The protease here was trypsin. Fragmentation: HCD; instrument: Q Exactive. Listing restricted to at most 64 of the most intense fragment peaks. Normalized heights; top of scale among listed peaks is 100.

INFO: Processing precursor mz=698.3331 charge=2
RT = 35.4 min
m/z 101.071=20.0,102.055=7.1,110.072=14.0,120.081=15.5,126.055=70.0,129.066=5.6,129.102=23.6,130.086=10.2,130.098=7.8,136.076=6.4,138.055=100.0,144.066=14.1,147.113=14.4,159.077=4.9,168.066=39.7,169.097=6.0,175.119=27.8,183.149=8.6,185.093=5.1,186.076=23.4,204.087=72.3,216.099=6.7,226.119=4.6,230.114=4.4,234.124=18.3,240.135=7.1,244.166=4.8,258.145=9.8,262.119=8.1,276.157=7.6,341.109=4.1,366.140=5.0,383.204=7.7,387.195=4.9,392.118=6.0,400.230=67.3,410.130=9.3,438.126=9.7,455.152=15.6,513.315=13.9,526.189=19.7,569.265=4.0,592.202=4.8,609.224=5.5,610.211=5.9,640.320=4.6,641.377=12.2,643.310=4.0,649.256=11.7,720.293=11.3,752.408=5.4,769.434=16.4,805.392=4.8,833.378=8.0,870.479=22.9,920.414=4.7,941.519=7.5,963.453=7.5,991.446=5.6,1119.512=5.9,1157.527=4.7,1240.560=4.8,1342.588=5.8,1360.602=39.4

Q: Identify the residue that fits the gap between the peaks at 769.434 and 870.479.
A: The observed gap, 101.045, agrees with the residue mass of threonine (T), 101.048.

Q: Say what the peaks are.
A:
175.119: y1
400.230: y3
513.315: y4
641.377: y5
769.434: y6
870.479: y7
941.519: y8
341.109: b3
455.152: b4
526.189: b5
383.204: y3-17
752.408: y6-17
438.126: b4-17
609.224: b6-18
610.211: b6-17
101.071: imm. Q

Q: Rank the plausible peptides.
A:
1. [Gln->pyro-Glu]-QDNNATQQLPQR [confident]

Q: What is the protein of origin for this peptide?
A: Protein no-on-transient A (nonA, Q04047), residues 7 to 18; the same sequence is also encoded elsewhere (other genes: 1).

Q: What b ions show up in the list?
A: b3, b4 and b5.

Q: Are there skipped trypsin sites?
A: None were missed.